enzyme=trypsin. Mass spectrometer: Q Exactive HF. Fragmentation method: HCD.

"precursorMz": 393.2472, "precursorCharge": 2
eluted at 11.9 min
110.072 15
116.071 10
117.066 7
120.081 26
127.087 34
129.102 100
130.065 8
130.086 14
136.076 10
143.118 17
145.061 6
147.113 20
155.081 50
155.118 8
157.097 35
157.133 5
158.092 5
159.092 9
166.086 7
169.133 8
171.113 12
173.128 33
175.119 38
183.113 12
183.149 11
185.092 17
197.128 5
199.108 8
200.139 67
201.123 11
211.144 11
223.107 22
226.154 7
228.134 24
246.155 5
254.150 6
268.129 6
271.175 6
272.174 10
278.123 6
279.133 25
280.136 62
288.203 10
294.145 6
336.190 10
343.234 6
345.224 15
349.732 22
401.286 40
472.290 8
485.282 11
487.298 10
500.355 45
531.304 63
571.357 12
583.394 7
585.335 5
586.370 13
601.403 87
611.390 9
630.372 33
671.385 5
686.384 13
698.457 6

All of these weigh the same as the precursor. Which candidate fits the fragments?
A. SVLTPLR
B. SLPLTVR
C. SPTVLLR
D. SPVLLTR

(C)

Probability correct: 0.98
Matched peaks: a2 (157.097), y1-NH3 (158.092), y1 (175.119), b2 (185.092), b3-H2O (268.129), y2-NH3 (271.175), y2 (288.203), y6++ (349.732), y3 (401.286), y4 (500.355), y5-H2O (583.394), y5 (601.403), y6 (698.457)